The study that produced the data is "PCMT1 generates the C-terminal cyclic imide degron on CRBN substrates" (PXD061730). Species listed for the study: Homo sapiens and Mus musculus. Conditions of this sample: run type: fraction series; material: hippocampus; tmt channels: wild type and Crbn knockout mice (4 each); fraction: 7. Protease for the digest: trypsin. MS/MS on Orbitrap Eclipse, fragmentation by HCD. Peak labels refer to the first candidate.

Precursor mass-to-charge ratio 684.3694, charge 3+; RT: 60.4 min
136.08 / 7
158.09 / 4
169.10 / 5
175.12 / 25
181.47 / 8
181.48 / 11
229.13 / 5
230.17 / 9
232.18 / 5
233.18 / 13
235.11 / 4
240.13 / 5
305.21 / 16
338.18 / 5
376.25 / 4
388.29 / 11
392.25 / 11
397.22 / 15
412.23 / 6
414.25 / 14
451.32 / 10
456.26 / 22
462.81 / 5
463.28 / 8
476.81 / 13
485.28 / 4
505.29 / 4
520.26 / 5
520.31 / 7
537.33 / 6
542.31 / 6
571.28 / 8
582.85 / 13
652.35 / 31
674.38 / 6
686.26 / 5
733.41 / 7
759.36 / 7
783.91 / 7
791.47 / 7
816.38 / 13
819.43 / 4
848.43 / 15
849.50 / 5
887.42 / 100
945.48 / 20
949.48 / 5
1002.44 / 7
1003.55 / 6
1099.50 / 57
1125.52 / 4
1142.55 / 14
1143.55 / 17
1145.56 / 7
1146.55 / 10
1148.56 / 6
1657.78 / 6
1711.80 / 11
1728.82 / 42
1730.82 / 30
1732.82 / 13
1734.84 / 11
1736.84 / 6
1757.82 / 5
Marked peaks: 175.12 -> y1, 414.25 -> y4, 485.28 -> y5, 542.31 -> y6, 759.36 -> y8, 816.38 -> y9, 887.42 -> y10, 1002.44 -> y11, 1099.50 -> y12, 392.25 -> b1, 520.31 -> b2, 476.81 -> b3++, 582.85 -> b5++, 783.91 -> b10++, 819.43 -> b11++, 158.09 -> y1-NH3, 229.13 -> y2-NH3, 397.22 -> y4-NH3, 169.10 -> internal AP, 240.13 -> internal APA, 305.21 -> whole tag
Peptide call: (tmtpro)-SQK(tmtpro)PDAGGC(cam)GAPAAR [99%]
Molecular formula: C73[13C]14H145N23[15N]4O27S
Theoretical neutral mass: 2050.0875 Da
Share of listed intensity explained: 44%
Bond coverage: 11 of 14
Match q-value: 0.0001
Protein: TBC1 domain family member 4 (Tbc1d4, Q8BYJ6)
Species: Mus musculus
Order not fixed by the main ion series: G8-C9, P12-A14